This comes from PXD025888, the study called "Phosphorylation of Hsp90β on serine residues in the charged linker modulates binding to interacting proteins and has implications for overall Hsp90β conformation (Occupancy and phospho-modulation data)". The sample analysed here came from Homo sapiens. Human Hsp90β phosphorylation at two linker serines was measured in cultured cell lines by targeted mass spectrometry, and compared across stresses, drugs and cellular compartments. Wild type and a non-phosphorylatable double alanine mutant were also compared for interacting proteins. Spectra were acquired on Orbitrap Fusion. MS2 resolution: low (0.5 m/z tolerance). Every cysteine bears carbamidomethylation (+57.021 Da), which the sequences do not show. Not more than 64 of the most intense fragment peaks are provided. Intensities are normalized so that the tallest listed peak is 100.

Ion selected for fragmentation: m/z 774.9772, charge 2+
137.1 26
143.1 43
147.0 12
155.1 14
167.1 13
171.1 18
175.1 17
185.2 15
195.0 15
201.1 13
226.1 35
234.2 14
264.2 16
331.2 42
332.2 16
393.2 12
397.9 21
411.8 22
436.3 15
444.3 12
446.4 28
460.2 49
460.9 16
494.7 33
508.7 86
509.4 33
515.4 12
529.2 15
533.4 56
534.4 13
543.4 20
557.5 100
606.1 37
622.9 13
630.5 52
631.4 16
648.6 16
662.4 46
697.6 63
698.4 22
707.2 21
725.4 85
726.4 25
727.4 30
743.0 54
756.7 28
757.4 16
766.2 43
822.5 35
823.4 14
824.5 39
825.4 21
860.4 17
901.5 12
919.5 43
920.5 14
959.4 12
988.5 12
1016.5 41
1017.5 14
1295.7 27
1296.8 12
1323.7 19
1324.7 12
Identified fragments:
mz,ion
137.1,y1-H2O
155.1,y1
226.1,y2
264.2,b2
393.2,b3
411.8,b7++
436.3,y4
460.2,b8++
508.7,b9++
515.4,y5-H2O
529.2,b4
533.4,y5
534.4,y5 M+1
557.5,b10++
606.1,b11++
630.5,y6
631.4,y6 M+1
662.4,b12++
725.4,b6
726.4,b6 M+1
727.4,y7
766.2,precursor-H2O++
822.5,b7
823.4,b7 M+1
824.5,y8
825.4,y8 M+1
901.5,b8-H2O
919.5,b8
920.5,b8 M+1
1016.5,b9
1017.5,b9 M+1
1323.7,b12
1324.7,b12 M+1
Proposed peptide: R(+10.01)PEK(+8.01)PVPPPPPIAK(+8.01) - 0.99
Modifications: a heavy SILAC label on R1, a heavy SILAC label on K4 and a heavy SILAC label on K14 | Molecular formula: C54[13C]18H119N11[15N]8O17 | Calculated monoisotopic mass: 1547.9398 Da | Error: +0.0 ppm | Matched intensity: 61% | Cleavages seen: 11 of 13 | Protein match: CD2-associated protein (CD2AP, Q9Y5K6) | Residues: 412-425 | Taxon: Homo sapiens